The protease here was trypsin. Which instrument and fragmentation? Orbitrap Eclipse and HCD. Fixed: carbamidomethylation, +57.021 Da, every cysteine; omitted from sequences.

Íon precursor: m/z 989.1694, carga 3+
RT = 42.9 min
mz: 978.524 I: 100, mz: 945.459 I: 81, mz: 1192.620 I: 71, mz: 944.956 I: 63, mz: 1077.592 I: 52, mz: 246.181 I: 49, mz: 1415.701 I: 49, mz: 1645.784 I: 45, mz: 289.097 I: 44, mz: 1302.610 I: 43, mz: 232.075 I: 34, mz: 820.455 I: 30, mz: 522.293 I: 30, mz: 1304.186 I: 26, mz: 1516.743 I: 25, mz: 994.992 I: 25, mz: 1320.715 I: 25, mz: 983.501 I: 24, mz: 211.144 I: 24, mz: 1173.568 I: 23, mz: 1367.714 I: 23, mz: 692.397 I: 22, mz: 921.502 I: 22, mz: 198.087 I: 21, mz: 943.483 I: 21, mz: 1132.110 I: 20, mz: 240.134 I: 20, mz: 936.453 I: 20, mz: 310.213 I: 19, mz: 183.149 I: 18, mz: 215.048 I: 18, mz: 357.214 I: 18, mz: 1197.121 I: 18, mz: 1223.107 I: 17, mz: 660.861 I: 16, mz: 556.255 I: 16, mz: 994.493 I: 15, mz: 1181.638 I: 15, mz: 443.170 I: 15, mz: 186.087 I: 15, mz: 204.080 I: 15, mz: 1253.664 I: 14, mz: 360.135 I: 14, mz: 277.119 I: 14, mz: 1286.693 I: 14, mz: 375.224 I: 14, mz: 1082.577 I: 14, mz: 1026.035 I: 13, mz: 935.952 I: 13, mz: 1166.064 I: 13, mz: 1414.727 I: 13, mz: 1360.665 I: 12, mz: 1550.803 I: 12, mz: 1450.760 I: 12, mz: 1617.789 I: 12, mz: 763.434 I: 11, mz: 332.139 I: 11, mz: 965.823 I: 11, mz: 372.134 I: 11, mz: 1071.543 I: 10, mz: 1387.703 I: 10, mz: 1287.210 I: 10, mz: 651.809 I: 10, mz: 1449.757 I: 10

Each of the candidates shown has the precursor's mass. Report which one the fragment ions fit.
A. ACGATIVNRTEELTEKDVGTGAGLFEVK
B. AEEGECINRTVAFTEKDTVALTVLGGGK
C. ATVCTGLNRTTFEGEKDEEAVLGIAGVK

A, ACGATIVNRTEELTEKDVGTGAGLFEVK. Matches among the b and y ions: 29 for A, 0 for B and 2 for C.

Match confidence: very strong, 99%
Annotation:
y2 246.18
y3 375.22
y4 522.29
y6 692.40
y7 763.43
y8 820.46
y9 921.50
y10 978.52
y11 1077.59
y12 1192.62
y13 1320.72
y13++ 660.86
y14 1449.76
y15 1550.80
y26++ 1367.71
b2 232.08
b3 289.10
b4 360.14
b9 943.48
b11 1173.57
b12 1302.61
b12++ 651.81
b13 1415.70
b14 1516.74
b15 1645.78
b17++ 944.96
b18++ 994.49
b23++ 1166.06
b26++ 1360.67
y3-H2O 357.21
b5-H2O 443.17
b6-H2O 556.26
b17-H2O++ 935.95
a2 204.08
a4 332.14
a13 1387.70
a15 1617.79
prec-NH3+++ 983.50
internal GAG 186.09
internal FE 277.12
b17-H2O++ iso1 936.45
b17++ iso1 945.46
b18++ iso1 994.99
y14 iso1 1450.76